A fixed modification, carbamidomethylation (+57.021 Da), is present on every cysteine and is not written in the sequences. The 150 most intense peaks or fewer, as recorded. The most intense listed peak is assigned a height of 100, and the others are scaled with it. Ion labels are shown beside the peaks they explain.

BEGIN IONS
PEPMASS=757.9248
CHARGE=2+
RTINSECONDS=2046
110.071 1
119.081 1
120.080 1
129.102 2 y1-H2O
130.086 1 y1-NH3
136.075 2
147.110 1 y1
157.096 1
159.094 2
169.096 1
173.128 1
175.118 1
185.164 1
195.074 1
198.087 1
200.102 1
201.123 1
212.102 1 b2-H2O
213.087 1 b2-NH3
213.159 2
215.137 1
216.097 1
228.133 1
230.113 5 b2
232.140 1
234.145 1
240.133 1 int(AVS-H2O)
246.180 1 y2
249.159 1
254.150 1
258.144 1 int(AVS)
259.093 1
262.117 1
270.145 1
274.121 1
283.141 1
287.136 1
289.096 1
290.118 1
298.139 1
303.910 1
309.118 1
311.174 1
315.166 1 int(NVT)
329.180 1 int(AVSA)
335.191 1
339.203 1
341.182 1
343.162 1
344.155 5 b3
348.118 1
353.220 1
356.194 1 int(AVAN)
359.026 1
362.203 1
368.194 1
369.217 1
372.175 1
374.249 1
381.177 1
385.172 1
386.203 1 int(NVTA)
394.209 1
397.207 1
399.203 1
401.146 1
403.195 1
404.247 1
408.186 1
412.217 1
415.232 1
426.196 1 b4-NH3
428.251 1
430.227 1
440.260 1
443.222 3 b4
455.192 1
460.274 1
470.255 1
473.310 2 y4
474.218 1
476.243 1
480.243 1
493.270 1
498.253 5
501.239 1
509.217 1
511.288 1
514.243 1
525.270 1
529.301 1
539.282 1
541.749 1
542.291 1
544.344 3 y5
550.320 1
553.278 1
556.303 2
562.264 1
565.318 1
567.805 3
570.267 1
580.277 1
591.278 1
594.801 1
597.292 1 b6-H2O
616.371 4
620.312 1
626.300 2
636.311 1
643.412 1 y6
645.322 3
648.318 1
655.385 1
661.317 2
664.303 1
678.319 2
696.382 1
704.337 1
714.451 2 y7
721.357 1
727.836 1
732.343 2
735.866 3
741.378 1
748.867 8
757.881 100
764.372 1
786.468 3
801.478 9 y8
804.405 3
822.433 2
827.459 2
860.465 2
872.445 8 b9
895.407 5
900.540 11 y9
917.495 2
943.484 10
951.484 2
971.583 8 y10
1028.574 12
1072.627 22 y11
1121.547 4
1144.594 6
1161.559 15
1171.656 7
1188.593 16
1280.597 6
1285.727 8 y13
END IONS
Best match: TQNVTAVSAVANIVK
P(correct): 0.90
Precursor mass error: -7.5 ppm; Source protein: T-complex protein 1 subunit alpha (PPAR00522_LOCUS1651, A0A7S0UNY5); Measured neutral mass: 1513.835 Da; Order not fixed by the main ion series: T1-Q2, N12-I13

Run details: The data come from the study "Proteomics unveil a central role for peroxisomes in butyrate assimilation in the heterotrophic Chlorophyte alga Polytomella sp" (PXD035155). Sampled organism(s): Polytomella sp. SAG 198.80. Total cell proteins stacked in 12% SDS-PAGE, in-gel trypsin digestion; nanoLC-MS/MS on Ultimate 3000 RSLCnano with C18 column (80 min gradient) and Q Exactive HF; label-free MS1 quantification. The sample: strain: SAG 198.80; material: cells; medium: HBP medium with butyrate (1 gC/L); time: exponential growth phase. Digested with trypsin. The peptides were measured on Q Exactive HF.